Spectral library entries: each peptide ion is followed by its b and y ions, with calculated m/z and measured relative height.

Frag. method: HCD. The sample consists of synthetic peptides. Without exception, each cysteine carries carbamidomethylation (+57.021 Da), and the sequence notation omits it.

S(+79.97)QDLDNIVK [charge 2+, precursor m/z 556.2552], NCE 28
147.11 40 y1
246.18 21 y2
359.27 4 y3
411.09 5 b3
473.31 13 y4
588.34 40 y5
701.42 61 y6
816.45 100 y7
944.50 3 y8

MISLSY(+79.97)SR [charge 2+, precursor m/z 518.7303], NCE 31
175.12 3 y1
245.13 13 b2
262.15 2 y2
332.16 5 b3
505.18 4 y3
592.21 25 y4
705.30 14 y5
775.31 3 b6
792.33 100 y6
905.41 7 y7

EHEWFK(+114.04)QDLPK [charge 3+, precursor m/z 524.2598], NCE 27
147.11 37 y1
244.17 100 y2
267.11 27 b2
300.67 7 y5^2
357.25 25 y3
396.15 25 b3
421.74 23 y6^2
472.28 29 y4
486.22 24 b6^2
582.23 17 b4
600.34 60 y5
607.76 13 b8^2
664.31 11 b9^2
729.30 23 b5
842.47 19 y6

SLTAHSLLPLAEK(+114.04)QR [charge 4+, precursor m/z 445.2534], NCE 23
175.12 5 y1
201.12 23 b2
273.16 4 y3^2
303.18 17 y2
319.18 7 y7^3
337.68 7 y4^2
355.70 2 b7^2
373.20 16 y5^2
412.24 10 b8^2
429.74 1 y6^2
460.76 15 b9^2
469.27 12 y11^3
478.27 56 y7^2
492.95 5 y12^3
510.27 4 b5
517.31 8 b10^2
526.63 100 y13^3
534.81 5 y8^2
545.32 22 y3
552.82 2 b11^2
564.32 7 y14^3
597.30 1 b6
617.35 2 b12^2
634.87 3 y10^2
674.36 25 y4
703.40 3 y11^2
710.38 9 b7
745.40 31 y5
823.47 11 b8
858.48 5 y6
955.53 3 y7

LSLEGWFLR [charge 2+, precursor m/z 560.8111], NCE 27
175.12 12 y1
201.12 50 b2
288.20 7 y2
314.21 6 b3
435.27 17 y3
443.25 8 b4
460.75 25 y7^2
621.35 17 y4
678.37 100 y5
807.41 88 y6
920.50 75 y7
1007.53 63 y8

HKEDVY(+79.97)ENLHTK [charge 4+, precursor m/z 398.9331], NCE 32
147.11 55 y1
193.11 24 y3^2
248.16 92 y2
249.66 11 y4^2
255.62 83 b4^2
266.16 42 b2
305.15 19 b5^2
361.83 9 y8^3
371.20 5 y6^2
385.22 94 y3
395.20 45 b3
426.67 55 b6^2
482.87 6 b11^3
491.19 24 b7^2
492.71 20 y7^2
498.30 32 y4
510.23 100 b4
548.21 30 b8^2
609.30 62 b5
612.35 35 y5
741.39 23 y6
852.33 14 b6
981.37 23 b7
984.42 16 y7
1095.41 14 b8